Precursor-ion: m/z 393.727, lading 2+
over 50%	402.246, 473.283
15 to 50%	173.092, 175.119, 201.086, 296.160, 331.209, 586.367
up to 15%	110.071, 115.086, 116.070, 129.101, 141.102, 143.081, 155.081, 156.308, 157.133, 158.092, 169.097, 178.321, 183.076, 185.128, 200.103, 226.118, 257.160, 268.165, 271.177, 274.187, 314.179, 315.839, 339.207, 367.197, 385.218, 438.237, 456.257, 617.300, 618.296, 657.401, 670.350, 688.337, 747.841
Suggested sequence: EALAAGVR
Estimated confidence: 0.99
Theoretical neutral mass: 785.4396 Da; Share of listed intensity explained: 85%; Bonds covered: 7 of 7; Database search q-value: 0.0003
Fragment matches:
y1: 175.119
y2: 274.187
y3: 331.209
y4: 402.246
y5: 473.283
y6: 586.367
y7: 657.401
b2: 201.086
y1-NH3: 158.092
y2-NH3: 257.160
y3-NH3: 314.179
y5-NH3: 456.257
b2-H2O: 183.076
b3-H2O: 296.160
b4-H2O: 367.197
b5-H2O: 438.237
a2: 173.092
internal AA-CO: 115.086
internal AA: 143.081
internal AL-CO: 157.133
internal AL: 185.128
internal AAG: 200.103

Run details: The study covers Yarrowia lipolytica and Rhodotorula toruloides. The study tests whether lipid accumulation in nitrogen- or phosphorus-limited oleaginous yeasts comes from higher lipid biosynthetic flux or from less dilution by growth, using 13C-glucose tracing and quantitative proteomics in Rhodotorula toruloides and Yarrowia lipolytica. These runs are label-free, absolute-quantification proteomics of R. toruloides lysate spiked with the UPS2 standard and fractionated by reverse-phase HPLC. Conditions of this sample: strain: IFO0880; material: cells; method: label-free data-dependent acquisition, Orbitrap Fusion Lumos. The digestion used trypsin. MS2 fragmentation method: HCD.